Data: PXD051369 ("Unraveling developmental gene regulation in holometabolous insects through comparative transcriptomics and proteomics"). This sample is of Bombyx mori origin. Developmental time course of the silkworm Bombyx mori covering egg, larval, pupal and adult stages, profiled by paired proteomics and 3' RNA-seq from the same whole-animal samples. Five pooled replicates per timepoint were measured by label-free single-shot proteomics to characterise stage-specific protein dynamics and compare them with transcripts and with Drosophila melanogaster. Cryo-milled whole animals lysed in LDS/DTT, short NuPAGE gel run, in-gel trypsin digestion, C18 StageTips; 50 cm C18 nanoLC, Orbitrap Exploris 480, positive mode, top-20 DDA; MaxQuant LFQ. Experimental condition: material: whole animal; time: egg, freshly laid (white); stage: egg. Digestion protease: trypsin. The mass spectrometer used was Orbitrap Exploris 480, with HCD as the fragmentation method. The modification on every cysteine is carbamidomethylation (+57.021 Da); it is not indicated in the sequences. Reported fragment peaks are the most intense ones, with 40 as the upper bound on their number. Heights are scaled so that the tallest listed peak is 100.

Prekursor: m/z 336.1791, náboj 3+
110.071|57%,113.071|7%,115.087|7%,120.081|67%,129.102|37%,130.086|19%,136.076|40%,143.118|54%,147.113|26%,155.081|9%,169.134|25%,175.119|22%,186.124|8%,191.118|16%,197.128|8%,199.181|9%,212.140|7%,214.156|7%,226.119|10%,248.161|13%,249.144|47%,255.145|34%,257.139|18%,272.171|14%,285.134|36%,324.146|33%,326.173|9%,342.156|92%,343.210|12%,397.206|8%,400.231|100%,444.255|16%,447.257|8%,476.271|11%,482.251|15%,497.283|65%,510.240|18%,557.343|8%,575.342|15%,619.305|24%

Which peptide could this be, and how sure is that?
HFGPAPGAPR
Reliability: 0.99

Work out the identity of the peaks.
110.071 -> H immonium | 120.081 -> F immonium | 155.081 -> int GP | 175.119 -> y1 | 226.119 -> int GPA | 249.144 -> y5²⁺ | 255.145 -> y2-NH3 | 257.139 -> a2 | 272.171 -> y2 | 285.134 -> b2 | 324.146 -> b3-H2O | 342.156 -> b3 | 343.210 -> y3 | 400.231 -> y4 | 497.283 -> y5

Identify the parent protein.
Large ribosomal subunit protein eL18 (RpL18, Q5UAS1), residues 151 to 160.

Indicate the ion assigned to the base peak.
m/z 400.231 is identified as y4, representing the last 4 residues (GAPR), charge 1+.

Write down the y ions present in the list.
y1, y2, y3, y4 and y5.

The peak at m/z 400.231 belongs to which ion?
The ion y4 gives the peak at m/z 400.231; it corresponds to the last 4 residues (GAPR), charge 1+.